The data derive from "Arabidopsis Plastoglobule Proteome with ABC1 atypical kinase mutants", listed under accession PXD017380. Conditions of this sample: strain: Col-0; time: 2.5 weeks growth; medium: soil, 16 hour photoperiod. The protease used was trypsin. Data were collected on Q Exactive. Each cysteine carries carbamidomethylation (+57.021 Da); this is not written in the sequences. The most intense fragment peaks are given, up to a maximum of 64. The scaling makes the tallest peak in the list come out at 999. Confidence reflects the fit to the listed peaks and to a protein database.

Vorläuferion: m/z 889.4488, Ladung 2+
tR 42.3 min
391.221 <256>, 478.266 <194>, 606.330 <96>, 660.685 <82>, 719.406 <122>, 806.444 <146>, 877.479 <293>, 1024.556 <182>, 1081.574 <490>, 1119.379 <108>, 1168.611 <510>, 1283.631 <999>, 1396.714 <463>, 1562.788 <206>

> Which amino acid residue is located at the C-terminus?
Lysine [K].

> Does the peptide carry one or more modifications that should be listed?
Negative.

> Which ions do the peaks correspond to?
478.266	y(4)
606.330	y(5)
719.406	y(6)
806.444	y(7)
877.479	y(8)
1024.556	y(9)
1081.574	y(10)
1168.611	y(11)
1283.631	y(12)
1396.714	y(13)

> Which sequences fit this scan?
AFYLDSGFASLQSPFK, secure

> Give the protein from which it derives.
Probable protein phosphatase 2C 62 (At4g33500, Q93V88), residues 478 to 493; it is shared, with other genes numbering 3.

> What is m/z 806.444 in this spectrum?
You are looking at y(7) at m/z 806.444, which corresponds to the last 7 residues (SLQSPFK), charge 1+.

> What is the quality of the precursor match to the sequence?
The calculated m/z is 889.4434, so the error is +6.0 ppm.